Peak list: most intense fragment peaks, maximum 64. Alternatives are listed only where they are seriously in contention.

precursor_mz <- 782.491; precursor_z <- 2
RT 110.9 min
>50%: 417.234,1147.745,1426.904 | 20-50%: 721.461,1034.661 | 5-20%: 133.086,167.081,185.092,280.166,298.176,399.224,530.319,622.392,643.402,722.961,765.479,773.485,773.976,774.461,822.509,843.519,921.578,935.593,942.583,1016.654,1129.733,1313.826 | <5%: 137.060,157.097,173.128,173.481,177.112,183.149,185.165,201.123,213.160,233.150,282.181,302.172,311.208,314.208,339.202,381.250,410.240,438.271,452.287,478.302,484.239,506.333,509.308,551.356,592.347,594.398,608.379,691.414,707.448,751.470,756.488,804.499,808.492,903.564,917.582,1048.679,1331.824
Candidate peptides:
1) VLAGPLAVSLLLPSLT (prob. 99%)
Molecular formula: C74H130N16O20; Explained intensity: 84%; Cleavages seen: 10 of 15; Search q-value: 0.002; Residues the ladder does not order: V1-L2, A3-P5, P13-S14, L15-T16
Fragment assignments:
- 157.097: PS-CO internal
- 167.081: PS-H2O internal
- 173.128: SL-CO internal
- 185.092: PS internal
- 185.165: a2
- 201.123: SL internal
- 213.160: b2
- 233.150: y2
- 280.166: LPS-H2O internal
- 282.181: PLA internal
- 298.176: LPS internal
- 302.172: y3-H2O
- 314.208: SLL internal
- 339.202: LAGP internal
- 381.250: PLAV internal
- 399.224: y4-H2O
- 417.234: y4
- 438.271: b5
- 530.319: y5
- 551.356: b6
- 594.398: a7
- 622.392: b7
- 643.402: y6
- 721.461: b8
- 756.488: y7
- 773.485: prec-H2O^2+
- 773.976: prec-NH3^2+
- 808.492: b9
- 843.519: y8
- 903.564: b10-H2O
- 921.578: b10
- 942.583: y9
- 1016.654: b11-H2O
- 1034.661: b11
- 1129.733: b12-H2O
- 1147.745: b12
- 1313.826: b14-H2O
- 1331.824: b14
- 1426.904: b15-H2O

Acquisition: Derived from Homo sapiens. Experimental condition: run type: fraction series; strain: SK-N-MC expressing HLA-A*02:01; material: cells; health: Ewing sarcoma; treatment: untreated; extract: HLA class I peptides (bb7.2 immunoprecipitation); fraction: 10. Note that the peptides were measured with no protease digestion. The measurements were made on Orbitrap Fusion.